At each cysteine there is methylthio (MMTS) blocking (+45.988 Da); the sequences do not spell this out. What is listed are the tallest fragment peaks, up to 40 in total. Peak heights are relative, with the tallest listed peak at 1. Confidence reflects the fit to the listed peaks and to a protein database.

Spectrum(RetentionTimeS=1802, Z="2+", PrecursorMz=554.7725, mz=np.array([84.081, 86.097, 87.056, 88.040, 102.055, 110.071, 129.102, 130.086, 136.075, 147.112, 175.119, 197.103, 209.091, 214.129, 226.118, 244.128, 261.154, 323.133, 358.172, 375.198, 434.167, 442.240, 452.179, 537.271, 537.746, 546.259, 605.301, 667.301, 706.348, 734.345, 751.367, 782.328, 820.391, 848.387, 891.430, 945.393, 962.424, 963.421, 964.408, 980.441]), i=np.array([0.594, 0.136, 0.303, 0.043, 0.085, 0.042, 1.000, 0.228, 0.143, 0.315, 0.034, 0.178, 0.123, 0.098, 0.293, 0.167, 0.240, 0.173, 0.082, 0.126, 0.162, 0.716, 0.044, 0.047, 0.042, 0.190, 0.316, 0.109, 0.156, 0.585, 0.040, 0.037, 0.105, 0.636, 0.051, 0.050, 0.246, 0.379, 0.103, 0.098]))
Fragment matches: 147.112 -> y1; 261.154 -> y2; 375.198 -> y3; 667.301 -> y5; 782.328 -> y6; 214.129 -> b2; 442.240 -> b4; 605.301 -> b5; 734.345 -> b6; 848.387 -> b7; 962.424 -> b8; 129.102 -> y1-H2O; 130.086 -> y1-NH3; 244.128 -> y2-NH3; 358.172 -> y3-NH3; 197.103 -> b2-NH3; 706.348 -> a6; 820.391 -> a7; 546.259 -> precursor-NH3++; 84.081 -> K-NH3 immonium; 86.097 -> L/I immonium; 87.056 -> N immonium; 88.040 -> D immonium; 102.055 -> E immonium; 136.075 -> Y immonium
Matches:
* GRIDYENNK	firm, 99%
Mods: none | Explained intensity: 80% | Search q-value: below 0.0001 | Protein's organism: Saccharomyces cerevisiae | Measured neutral mass: 1107.530 Da | Residues the ladder does not order: G1-R2

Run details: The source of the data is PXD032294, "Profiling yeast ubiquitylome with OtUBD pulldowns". The sample under study is from Saccharomyces cerevisiae. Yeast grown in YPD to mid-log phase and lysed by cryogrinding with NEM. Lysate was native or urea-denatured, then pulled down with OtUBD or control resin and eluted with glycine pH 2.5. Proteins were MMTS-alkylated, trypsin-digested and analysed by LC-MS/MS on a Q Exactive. Recorded for this sample: material: whole cell lysate, affinity pulldown eluate; medium: YPD; time: mid-exponential phase. Digestion protease: trypsin. These spectra were measured on Q Exactive.